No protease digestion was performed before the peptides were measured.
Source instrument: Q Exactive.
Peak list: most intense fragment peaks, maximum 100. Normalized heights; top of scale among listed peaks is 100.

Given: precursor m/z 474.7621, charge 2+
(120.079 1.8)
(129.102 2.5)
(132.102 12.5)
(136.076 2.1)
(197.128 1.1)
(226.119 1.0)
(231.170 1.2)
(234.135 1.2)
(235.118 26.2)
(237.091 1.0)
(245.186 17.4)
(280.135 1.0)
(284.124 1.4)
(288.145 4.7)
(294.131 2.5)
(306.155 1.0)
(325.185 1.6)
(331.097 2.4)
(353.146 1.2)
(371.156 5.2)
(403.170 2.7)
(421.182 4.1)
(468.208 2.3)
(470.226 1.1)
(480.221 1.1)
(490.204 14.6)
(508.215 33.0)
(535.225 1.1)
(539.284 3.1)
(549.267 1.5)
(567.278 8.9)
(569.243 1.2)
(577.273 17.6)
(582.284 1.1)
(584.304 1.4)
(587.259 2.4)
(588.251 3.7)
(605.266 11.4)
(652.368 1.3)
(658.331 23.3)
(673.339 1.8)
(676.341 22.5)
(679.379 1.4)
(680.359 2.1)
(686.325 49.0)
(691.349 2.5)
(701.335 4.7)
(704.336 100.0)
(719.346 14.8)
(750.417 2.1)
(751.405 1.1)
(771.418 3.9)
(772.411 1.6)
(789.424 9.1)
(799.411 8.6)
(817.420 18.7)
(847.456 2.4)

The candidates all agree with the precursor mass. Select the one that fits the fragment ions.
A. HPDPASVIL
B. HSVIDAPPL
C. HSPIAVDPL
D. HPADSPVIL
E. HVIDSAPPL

Best fit: D
The matched b and y ions number 6 for A, 2 for B, 2 for C, 9 for D and 2 for E.

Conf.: 99%
Assigned peaks: y1 (132.102), internal PV (197.128), b2 (235.118), y2 (245.186), internal PAD (284.124), b3-H2O (288.145), b6-H2O++ (294.131), b3 (306.155), internal PADS (371.156), b4-H2O (403.170), b4 (421.182), internal PADSP (468.208), a5 (480.221), b5-H2O (490.204), b5 (508.215), internal PADSPV (567.278), a6 (577.273), b6-H2O (587.259), b6 (605.266), a7 (676.341), b7-H2O (686.325), b7 (704.336), a8 (789.424), b8-H2O (799.411), b8 (817.420)